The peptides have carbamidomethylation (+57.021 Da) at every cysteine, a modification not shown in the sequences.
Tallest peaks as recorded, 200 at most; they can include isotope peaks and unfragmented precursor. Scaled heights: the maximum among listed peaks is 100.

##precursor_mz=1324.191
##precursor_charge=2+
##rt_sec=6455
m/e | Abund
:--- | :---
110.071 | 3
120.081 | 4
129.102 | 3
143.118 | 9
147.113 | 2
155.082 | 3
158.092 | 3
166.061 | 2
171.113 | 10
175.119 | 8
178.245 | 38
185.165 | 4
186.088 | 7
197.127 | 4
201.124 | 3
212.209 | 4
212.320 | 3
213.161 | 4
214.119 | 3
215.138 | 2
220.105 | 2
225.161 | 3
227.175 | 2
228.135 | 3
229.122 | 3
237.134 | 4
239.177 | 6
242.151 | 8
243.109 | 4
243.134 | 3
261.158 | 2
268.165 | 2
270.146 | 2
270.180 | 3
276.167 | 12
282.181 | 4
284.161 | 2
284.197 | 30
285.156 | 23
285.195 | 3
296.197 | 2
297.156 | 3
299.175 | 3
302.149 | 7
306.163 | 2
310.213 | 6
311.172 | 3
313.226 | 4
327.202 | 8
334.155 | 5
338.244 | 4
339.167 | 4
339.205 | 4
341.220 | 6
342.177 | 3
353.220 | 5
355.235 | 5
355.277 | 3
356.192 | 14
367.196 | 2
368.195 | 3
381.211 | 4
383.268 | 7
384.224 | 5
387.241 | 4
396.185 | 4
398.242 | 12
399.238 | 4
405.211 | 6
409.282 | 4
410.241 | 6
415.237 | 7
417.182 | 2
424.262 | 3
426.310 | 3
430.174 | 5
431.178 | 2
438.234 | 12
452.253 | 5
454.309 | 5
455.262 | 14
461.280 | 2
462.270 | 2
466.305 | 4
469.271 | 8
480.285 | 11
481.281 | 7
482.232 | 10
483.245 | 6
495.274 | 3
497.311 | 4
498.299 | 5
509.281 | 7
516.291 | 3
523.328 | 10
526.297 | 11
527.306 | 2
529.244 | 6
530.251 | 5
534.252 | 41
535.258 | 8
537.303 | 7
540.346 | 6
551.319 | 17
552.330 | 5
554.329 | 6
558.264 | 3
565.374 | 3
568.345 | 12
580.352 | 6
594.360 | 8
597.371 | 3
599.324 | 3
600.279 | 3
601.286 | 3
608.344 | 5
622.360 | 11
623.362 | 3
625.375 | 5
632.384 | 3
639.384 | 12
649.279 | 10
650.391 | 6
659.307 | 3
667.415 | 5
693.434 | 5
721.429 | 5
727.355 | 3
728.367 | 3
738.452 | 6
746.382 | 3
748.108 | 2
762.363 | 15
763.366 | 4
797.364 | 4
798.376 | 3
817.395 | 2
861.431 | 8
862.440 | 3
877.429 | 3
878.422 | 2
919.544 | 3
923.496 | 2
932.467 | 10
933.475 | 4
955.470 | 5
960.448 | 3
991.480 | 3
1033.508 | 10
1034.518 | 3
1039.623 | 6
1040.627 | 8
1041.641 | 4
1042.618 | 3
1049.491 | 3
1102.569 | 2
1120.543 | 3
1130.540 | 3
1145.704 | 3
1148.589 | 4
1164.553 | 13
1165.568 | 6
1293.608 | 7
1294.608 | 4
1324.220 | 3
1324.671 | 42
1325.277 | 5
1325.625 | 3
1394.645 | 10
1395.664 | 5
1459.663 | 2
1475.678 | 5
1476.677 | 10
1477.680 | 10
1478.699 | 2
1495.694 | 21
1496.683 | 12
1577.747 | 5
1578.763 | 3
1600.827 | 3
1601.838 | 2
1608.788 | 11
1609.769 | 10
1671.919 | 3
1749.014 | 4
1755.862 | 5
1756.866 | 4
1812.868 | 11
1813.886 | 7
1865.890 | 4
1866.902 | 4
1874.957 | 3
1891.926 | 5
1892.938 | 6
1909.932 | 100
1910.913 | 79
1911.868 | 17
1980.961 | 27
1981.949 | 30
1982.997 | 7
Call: GILVNAVAPGFITTEMTAVLDEETR
Estimated confidence: 99%
Modified residues: none
Formula: C116H191N29O39S
Calculated monoisotopic mass: 2646.3575 Da
Matched intensity: 47%
Assignments: 175.119 -> y1 +R; 276.167 -> y2 +T; 405.211 -> y3 +E; 534.252 -> y4 +E; 649.279 -> y5 +D; 762.363 -> y6 +L; 861.431 -> y7 +V; 932.467 -> y8 +A; 1033.508 -> y9 +T; 1164.553 -> y10 +M; 1293.608 -> y11 +E; 1394.645 -> y12 +T; 1495.694 -> y13 +T; 1608.788 -> y14 +I; 1755.862 -> y15 +F; 1812.868 -> y16 +G; 1909.932 -> y17 +P; 955.470 -> y17++; 1980.961 -> y18 +A; 171.113 -> b2 +GI; 284.197 -> b3 +L; 383.268 -> b4 +V; 497.311 -> b5 +N; 568.345 -> b6 +A; 667.415 -> b7 +V; 738.452 -> b8 +A; 158.092 -> y1-NH3; 1891.926 -> y17-H2O; 480.285 -> b5-NH3; 551.319 -> b6-NH3; 650.391 -> b7-NH3; 721.429 -> b8-NH3; 143.118 -> a2; 155.082 -> int PG; 185.165 -> int LV-CO; 186.088 -> int NA; 197.127 -> int IT-H2O; 213.161 -> int LV; 214.119 -> int VN; 215.138 -> int IT; 227.175 -> int IL; 242.151 -> int AVA; 261.158 -> int FI; 268.165 -> int VAP; 285.156 -> int VNA; 302.149 -> int PGF; 327.202 -> int LVN; 339.205 -> int AVAP; 356.192 -> int NAVA; 384.224 -> int VNAV; 398.242 -> int LVNA; 415.237 -> int PGFI; 120.081 -> imm. F; 535.258 -> y4 M+1; 763.366 -> y6 M+1; 862.440 -> y7 M+1; 933.475 -> y8 M+1; 1034.518 -> y9 M+1; 1294.608 -> y11 M+1; 1756.866 -> y15 M+1; 1813.886 -> y16 M+1; 1892.938 -> y17-H2O M+1; 1981.949 -> y18 M+1

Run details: Sample source (organism): Moorella thermoacetica ATCC 39073. The sample: strain: ATCC 39073. The protease used was trypsin. Mass spectrometer Orbitrap Fusion Lumos, fragmentation HCD.